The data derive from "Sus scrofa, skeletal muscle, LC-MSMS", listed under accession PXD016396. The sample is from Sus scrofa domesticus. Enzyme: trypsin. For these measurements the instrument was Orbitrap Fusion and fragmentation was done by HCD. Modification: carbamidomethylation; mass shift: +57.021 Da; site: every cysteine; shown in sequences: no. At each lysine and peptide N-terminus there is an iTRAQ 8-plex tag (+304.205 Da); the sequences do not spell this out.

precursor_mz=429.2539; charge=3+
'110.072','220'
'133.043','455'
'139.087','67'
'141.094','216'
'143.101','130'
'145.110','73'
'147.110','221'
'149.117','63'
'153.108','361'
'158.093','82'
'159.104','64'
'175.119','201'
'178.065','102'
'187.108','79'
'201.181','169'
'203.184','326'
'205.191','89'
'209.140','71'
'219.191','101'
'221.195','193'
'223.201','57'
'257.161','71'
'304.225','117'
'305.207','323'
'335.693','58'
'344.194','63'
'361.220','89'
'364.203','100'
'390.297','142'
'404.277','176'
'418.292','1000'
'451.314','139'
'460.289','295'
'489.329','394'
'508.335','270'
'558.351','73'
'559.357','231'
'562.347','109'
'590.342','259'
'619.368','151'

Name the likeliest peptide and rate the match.
VGEHVVSVR (99%)

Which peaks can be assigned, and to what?
110.072 H immonium | 158.093 y1-NH3 | 175.119 y1 | 257.161 y2-NH3 | 344.194 y3-NH3 | 361.220 y3 | 364.203 b4++ | 404.277 b1 | 460.289 y4 | 559.357 y5 | 562.347 a3 | 590.342 b3

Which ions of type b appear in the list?
b1, b3 and b4.

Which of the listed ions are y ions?
y1, y3, y4 and y5.

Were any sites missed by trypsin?
It has none.